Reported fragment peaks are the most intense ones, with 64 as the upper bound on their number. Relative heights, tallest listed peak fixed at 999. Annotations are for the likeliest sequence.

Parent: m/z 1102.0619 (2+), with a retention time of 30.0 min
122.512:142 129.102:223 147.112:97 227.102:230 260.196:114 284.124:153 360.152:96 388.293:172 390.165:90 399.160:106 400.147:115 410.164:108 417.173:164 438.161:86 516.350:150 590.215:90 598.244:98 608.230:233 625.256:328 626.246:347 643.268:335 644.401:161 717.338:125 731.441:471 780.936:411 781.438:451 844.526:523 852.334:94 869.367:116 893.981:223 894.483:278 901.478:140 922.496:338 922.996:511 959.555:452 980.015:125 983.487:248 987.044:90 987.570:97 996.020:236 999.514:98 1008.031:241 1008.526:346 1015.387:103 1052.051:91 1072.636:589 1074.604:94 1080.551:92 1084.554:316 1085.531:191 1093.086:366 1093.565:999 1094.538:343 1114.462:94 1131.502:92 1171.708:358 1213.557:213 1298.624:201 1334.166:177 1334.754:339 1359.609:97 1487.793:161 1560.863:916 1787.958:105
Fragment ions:
147.112  y1 +K
260.196  y2 +L
388.293  y3 +K
516.350  y4 +Q
644.401  y5 +Q
731.441  y6 +S
844.526  y7 +L
959.555  y8 +D
1072.636  y9 +L
1171.708  y10 +V
1334.754  y11 +Y
1560.863  y13 +PE
780.936  y13²⁺
893.981  y15²⁺ +PE
922.496  y16²⁺ +G
1008.031  y18²⁺ +GN
360.152  b4
417.173  b5 +G
643.268  b7 +PE
869.367  b9 +PE
1131.502  b11 +YV
1359.609  b13 +LD
129.102  y1-H2O
999.514  y18-NH3²⁺
399.160  b5-H2O
400.147  b5-NH3
625.256  b7-H2O
626.246  b7-NH3
852.334  b9-NH3
1015.387  b10-NH3
1114.462  b11-NH3
1093.565  precursor-NH3²⁺
227.102  internal PE
284.124  internal GPE
390.165  internal PEY
781.438  y13²⁺ isotope
894.483  y15²⁺ isotope
922.996  y16²⁺ isotope
1008.526  y18²⁺ isotope
Rank 1: TSGNGPEPEYVLDLSQQKLK, probability 99%
Formula: C96H155N25O34
Monoisotopic mass: 2202.1168 Da
Explained intensity: 73%
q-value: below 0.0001
Source protein: AsmA-like C-terminal domain-containing protein (Amuc_1639, B2UM15)
Residues: 222-241
Organism: Akkermansia muciniphila
Order taken from the database: T1-S2, G3-N4, P6-E7, P8-E9

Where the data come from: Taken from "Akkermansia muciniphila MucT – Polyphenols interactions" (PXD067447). The sample comes from Akkermansia muciniphila ATCC BAA-835. Sample details: strain: MucT (ATCC BAA-835); material: cells; medium: basal medium; treatment: vehicle control; time: 21 h. The protease used was trypsin. For these measurements the instrument was Orbitrap Exploris 480 and fragmentation was done by HCD.